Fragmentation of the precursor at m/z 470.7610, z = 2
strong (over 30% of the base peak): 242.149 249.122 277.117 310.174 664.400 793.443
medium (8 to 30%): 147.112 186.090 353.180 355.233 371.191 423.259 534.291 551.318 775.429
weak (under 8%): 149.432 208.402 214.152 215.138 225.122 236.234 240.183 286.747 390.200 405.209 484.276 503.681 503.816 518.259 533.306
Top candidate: FEIQLYK, 80% / FELQLYK, 20%
Mass alone cannot separate the I and L versions.
Annotated peaks, assuming the first: y5 (664.400), a2 (249.122), y6 (793.443), b2 (277.117), y2 (310.174), internal IQ (242.149), y3 (423.259), y4 (551.318), internal IQL (355.233), internal EIQ (371.191), y6-H2O (775.429), y1 (147.112), y4-NH3 (534.291), internal EIQ-H2O (353.180), internal QLY (405.209), y4-H2O (533.306), internal EIQL (484.276), b4 (518.259), b3 (390.200), internal IQ-CO (214.152)

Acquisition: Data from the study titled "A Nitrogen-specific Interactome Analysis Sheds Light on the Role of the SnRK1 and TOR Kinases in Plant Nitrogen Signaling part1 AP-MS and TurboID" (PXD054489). Biological source: Arabidopsis thaliana. Sample details: strain: PSB-D cell culture; material: cell suspension culture cells. The peptides result from digestion with trypsin. MS/MS acquired on Q Exactive.